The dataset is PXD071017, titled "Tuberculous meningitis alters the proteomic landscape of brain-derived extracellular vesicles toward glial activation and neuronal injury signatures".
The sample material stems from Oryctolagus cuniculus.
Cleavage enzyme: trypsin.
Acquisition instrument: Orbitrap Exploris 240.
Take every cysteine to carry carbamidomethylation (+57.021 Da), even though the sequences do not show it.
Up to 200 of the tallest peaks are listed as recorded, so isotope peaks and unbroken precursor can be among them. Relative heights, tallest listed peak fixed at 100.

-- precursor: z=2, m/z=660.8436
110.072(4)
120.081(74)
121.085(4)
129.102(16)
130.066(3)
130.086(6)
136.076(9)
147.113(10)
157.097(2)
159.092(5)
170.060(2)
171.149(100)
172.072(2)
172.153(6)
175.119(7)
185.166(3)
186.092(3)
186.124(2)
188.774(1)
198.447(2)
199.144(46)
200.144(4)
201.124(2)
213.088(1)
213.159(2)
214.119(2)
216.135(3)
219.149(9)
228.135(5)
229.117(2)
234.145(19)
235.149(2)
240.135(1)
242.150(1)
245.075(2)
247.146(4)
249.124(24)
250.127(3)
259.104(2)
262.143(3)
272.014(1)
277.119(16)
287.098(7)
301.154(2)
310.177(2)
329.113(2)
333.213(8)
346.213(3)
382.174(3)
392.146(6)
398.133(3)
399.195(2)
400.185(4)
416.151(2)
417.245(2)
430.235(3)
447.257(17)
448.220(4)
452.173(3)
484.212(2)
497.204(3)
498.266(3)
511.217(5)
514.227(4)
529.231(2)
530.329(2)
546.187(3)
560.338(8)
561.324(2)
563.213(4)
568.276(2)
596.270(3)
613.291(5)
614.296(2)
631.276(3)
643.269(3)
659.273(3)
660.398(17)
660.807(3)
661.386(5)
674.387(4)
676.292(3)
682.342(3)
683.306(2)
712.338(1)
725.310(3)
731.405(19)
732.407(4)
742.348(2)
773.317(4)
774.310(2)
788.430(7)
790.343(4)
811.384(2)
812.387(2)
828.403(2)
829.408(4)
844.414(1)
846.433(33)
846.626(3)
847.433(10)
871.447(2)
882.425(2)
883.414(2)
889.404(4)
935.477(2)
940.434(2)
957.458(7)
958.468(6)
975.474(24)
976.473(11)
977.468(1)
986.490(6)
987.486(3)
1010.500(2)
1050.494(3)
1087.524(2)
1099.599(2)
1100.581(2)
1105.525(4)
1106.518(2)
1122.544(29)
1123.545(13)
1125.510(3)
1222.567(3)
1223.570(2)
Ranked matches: {"VVFEDGNLNVSK": 0.99}
PTMs: none
Theoretical neutral mass: 1319.6721 Da
Precursor mass error: +0.4 ppm
Intensity explained: 71%
Stretches of unproven order: none
Fragment matches: 147.113 y(1) +K, 234.145 y(2) +S, 333.213 y(3) +V, 447.257 y(4) +N, 560.338 y(5) +L, 674.387 y(6) +N, 731.405 y(7) +G, 846.433 y(8) +D, 975.474 y(9) +E, 1122.544 y(10) +F, 199.144 b(2) +VV, 346.213 b(3) +F, 129.102 y(1)-H2O, 130.086 y(1)-NH3, 216.135 y(2)-H2O, 430.235 y(4)-NH3, 829.408 y(8)-NH3, 957.458 y(9)-H2O, 1105.525 y(10)-NH3, 171.149 a(2), 172.072 GN internal, 186.124 NV-CO internal, 214.119 NV internal, 219.149 VF-CO internal, 228.135 NL internal, 245.075 ED internal, 247.146 VF internal, 249.124 FE-CO internal, 277.119 FE internal, 287.098 DGN internal, 301.154 NVS internal, 392.146 FED internal, 400.185 DGNL internal, 120.081 immonium F, 121.085 immonium F M+1, 172.153 a(2) M+1, 235.149 y(2) M+1, 250.127 FE-CO internal M+1, 732.407 y(7) M+1, 847.433 y(8) M+1, 958.468 y(9)-H2O M+1, 976.473 y(9) M+1, 977.468 y(9) M+2, 1106.518 y(10)-NH3 M+1, 1123.545 y(10) M+1
Apparently also in the isolation window: GVIDM(ox)GNSLIER, 2+, precursor 660.34. Ions: 157.097 b(2), 175.119 y(1), 417.245 y(3), 530.329 y(4), 788.430 y(7), 790.343 b(8), 1050.494 y(9)